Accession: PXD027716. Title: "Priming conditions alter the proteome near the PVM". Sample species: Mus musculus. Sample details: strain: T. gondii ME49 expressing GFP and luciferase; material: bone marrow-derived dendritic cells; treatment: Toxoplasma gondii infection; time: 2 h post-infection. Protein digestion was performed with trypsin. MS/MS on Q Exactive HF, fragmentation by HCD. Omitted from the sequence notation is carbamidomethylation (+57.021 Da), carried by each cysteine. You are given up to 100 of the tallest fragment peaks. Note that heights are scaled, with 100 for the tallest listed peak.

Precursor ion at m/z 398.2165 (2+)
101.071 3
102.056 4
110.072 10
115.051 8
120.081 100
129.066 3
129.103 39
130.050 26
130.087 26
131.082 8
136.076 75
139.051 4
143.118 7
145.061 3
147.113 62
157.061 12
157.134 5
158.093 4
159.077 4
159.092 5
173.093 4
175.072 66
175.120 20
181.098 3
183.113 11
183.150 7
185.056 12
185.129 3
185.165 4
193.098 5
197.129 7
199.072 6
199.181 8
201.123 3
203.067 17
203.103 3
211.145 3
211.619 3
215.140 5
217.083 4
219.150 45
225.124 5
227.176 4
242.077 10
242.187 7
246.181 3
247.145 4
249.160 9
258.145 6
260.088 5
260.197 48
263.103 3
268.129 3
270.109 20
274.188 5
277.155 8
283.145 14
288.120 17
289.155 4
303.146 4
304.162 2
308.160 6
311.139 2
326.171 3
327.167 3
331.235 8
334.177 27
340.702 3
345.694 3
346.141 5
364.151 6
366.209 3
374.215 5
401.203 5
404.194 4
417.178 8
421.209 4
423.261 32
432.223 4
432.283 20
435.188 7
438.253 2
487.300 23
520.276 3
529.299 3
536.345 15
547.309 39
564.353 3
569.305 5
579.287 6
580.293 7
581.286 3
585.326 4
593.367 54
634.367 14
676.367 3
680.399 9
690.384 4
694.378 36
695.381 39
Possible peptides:
1) DSGLYLK	99%
Elemental formula: C36H58N8O12
Mass error: +1.3 ppm
Share of listed intensity explained: 41%
Cleavages seen: 6 of 6
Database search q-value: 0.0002
Taxon: Mus musculus
Residues the ladder does not order: none
Ions assigned:
129.103  y1-H2O
130.087  y1-NH3
136.076  Imm-Y
147.113  y1
175.072  a2
185.056  b2-H2O
203.067  b2
242.077  b3-H2O
242.187  y2-H2O
258.145  int(SGL)
260.088  b3
260.197  y2
334.177  int(GLY)
340.702  y6++
421.209  int(SGLY)
423.261  y3
536.345  y4
593.367  y5
680.399  y6